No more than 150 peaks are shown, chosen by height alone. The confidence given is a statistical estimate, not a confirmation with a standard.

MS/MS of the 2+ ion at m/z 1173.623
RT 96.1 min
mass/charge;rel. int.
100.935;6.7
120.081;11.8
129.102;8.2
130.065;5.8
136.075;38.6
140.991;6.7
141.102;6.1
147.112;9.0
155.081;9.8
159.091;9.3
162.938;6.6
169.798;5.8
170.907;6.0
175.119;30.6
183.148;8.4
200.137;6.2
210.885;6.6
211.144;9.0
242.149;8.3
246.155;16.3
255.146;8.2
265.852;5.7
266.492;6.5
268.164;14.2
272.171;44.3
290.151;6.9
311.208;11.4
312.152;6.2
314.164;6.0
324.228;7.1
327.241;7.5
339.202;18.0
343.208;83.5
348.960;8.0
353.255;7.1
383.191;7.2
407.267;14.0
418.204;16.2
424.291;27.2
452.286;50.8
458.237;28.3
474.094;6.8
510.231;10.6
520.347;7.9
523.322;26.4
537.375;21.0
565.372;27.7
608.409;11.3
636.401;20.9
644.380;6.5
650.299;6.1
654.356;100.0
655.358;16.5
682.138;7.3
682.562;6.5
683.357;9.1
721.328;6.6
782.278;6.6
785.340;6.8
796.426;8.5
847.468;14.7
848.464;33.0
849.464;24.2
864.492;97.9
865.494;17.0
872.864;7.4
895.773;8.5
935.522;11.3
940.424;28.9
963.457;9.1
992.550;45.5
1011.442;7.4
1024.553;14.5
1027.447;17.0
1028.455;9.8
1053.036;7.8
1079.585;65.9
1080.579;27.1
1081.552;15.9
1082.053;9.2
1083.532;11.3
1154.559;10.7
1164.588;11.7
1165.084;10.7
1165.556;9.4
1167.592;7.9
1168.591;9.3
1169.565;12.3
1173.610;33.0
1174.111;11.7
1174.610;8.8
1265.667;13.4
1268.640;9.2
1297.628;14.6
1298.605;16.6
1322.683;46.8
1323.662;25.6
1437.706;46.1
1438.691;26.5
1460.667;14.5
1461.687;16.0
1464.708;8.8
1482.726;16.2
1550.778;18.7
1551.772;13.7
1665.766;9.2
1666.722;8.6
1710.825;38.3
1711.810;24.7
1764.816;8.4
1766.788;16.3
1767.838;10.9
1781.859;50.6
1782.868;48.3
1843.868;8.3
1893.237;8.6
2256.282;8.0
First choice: LAGPLLAC(+57.02)LDGWSGAPLPVDAPR
Probability: 0.99
Modified residues: carbamidomethylation on C8
Formula: C106H168N28O30S
Share of listed intensity explained: 62%
Cleavages seen: 18 of 22
Neutral mass: 2345.231 Da
Order not shown by the fragments: L1-G3, P16-L17, P18-V19
Marked peaks:
- 155.081: GP internal
- 159.091: imm. W
- 175.119: y1
- 183.148: PL-CO internal
- 211.144: PL internal
- 242.149: b3
- 255.146: y2-NH3
- 268.164: GPL internal
- 272.171: y2
- 311.208: a4
- 312.152: PVD internal
- 324.228: PLL internal
- 339.202: b4
- 343.208: y3
- 383.191: PVDA internal
- 407.267: PLPV internal
- 424.291: a5
- 452.286: b5
- 458.237: y4
- 537.375: a6
- 565.372: b6
- 608.409: a7
- 636.401: b7
- 654.356: y6
- 655.358: y6 13C
- 796.426: b8
- 847.468: y8-NH3
- 864.492: y8
- 865.494: y8 13C
- 935.522: y9
- 992.550: y10
- 1024.553: b10
- 1053.036: y20²⁺
- 1079.585: y11
- 1080.579: y11 13C
- 1173.610: precursor²⁺
- 1174.111: precursor²⁺ 13C
- 1174.610: precursor²⁺ 13C2
- 1265.667: y12
- 1322.683: y13
- 1437.706: y14
- 1464.708: b15-H2O
- 1482.726: b15
- 1550.778: y15
- 1551.772: y15 13C
- 1710.825: y16
- 1764.816: y17-NH3
- 1781.859: y17
- 1782.868: y17 13C

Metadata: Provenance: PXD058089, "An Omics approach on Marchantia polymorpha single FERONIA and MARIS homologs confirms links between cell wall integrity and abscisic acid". Sample source (organism): Marchantia polymorpha. Sample details: run type: fraction series; material: thallus with rhizoids; pooled conditions: Tak-1, Tak-2, Mpfer-1, Mpmri-1; extract: strong cation exchange fractionation; fraction: SCX fraction 8. Proteins were proteolysed with trypsin. Fragmentation: HCD; instrument: Q Exactive Plus.